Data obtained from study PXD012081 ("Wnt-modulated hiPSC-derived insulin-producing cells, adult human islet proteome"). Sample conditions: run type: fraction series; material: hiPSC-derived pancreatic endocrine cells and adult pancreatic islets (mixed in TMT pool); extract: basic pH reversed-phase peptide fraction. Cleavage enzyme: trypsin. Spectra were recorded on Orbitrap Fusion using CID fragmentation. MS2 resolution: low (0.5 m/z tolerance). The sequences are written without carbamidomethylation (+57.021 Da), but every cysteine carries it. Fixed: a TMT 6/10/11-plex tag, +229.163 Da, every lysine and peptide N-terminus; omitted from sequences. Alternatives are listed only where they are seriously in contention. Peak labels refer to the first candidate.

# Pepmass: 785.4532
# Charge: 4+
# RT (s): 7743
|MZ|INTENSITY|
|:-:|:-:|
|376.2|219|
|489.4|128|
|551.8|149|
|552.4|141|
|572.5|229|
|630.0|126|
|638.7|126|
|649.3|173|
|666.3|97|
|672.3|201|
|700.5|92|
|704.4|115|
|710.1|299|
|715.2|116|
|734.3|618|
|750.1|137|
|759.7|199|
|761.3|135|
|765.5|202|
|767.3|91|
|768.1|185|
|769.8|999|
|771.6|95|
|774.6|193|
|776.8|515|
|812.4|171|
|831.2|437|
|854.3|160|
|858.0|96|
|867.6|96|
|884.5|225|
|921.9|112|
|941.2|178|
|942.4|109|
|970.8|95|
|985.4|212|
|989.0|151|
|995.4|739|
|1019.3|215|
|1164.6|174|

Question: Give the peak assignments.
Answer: 376.2 y1, 489.4 y2, 551.8 b6^2+, 572.5 b10^3+, 630.0 b8^2+ or b4, 638.7 b12^3+, 649.3 y3, 672.3 b13^3+, 776.8 b16^3+, 812.4 y4, 831.2 b17^3+ or y16-H2O^3+, 858.0 b10^2+, 921.9 b19^3+, 995.4 y6-NH3, 1019.3 y14^2+, 1164.6 b16^2+

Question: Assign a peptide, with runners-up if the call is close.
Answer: AEAEKDGVKVPTTLAEYCIK (high)

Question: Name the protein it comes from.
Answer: Ubiquitin-conjugating enzyme E2 R2 (UBE2R2, Q712K3), residues 174 to 193.

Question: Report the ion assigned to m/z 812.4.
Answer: At m/z 812.4 the ion is y4, which denotes the last 4 residues (YCIK), charge 1+.

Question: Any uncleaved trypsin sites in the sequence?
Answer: 2 altogether: after K5 and K9.